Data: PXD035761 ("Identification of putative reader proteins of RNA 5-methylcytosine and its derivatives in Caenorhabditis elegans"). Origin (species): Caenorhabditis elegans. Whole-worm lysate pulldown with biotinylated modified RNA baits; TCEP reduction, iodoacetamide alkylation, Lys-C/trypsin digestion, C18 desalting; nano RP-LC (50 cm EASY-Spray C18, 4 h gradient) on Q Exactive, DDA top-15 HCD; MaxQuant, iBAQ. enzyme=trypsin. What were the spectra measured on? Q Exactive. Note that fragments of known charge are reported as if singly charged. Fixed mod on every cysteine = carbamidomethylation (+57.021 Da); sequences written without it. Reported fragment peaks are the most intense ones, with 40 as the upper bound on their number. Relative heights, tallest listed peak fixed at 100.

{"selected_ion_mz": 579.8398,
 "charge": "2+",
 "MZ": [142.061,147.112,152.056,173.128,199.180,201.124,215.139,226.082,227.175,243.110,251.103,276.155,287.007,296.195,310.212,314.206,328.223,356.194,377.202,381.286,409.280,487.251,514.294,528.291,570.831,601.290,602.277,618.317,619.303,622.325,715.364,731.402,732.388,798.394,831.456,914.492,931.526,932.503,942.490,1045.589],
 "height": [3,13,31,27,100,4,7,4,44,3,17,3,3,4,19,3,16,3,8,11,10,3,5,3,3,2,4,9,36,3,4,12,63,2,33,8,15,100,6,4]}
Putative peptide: LLTVINQTQ[Deamidated]K
Confidence: 99%
Mods: deamidation on Q9 | Precursor error: -0.5 ppm | Share of listed intensity explained: 82% | Source protein: Large ribosomal subunit protein uL29 (rpl-35, P34662) | Position in protein: 57-66
Assigned peaks: 147.112 is y1; 276.155 is y2; 377.202 is y3; 619.303 is y5; 732.388 is y6; 831.456 is y7; 932.503 is y8; 1045.589 is y9; 227.175 is b2; 328.223 is b3; 487.251 is y4-H2O; 601.290 is y5-H2O; 602.277 is y5-NH3; 715.364 is y6-NH3; 914.492 is y8-H2O; 514.294 is y9-H2O++; 310.212 is b3-H2O; 409.280 is b4-H2O; 199.180 is a2; 570.831 is p-H2O++; 173.128 is int(TV-CO); 201.124 is int(TV); 215.139 is int(LT); 243.110 is int(NQ); 296.195 is int(LTV-H2O); 314.206 is int(LTV); 356.194 is int(INQ)